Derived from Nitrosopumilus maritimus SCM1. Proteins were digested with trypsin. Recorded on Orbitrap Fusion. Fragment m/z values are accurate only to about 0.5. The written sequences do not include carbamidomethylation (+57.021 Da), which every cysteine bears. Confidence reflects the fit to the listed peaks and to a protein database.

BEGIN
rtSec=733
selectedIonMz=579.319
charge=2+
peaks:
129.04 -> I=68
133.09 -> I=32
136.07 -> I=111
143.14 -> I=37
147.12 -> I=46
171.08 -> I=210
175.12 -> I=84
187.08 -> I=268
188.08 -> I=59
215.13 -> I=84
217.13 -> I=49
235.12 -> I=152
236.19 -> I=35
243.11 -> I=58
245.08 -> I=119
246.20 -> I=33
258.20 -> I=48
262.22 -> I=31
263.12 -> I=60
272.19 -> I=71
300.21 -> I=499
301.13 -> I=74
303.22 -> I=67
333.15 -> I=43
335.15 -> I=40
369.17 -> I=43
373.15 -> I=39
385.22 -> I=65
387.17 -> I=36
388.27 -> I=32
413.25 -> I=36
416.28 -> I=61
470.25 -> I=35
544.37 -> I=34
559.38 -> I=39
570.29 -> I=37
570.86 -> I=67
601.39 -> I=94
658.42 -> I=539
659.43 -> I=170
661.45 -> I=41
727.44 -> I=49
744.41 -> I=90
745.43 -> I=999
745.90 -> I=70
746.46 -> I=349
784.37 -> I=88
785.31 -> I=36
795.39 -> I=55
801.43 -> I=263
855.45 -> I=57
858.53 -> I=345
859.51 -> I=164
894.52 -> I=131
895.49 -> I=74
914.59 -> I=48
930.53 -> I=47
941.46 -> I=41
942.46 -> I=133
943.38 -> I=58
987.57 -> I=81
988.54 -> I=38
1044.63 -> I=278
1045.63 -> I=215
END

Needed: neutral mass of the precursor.
1156.623 Da, calculated as (m/z − 1.00728) × 2.

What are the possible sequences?
  IGELSGGQLQR (prob. 0.99)

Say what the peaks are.
y7+: 745.43
y6+: 658.42
b3+: 300.21
y8+: 858.53
y10+: 1044.63
y10+ M+1: 1045.63
b2+: 171.08
y6+ M+1: 659.43
y8+ M+1: 859.51
y5+: 601.39
y1+: 175.12
y9+: 987.57
a3+: 272.19
y2+: 303.22
a4+: 385.22
y3+: 416.28
b9+: 855.45
y7-H2O+: 727.44
y9+ M+1: 988.54
a2+: 143.14
b4+: 413.25
y4+: 544.37

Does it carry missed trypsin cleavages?
No missed sites.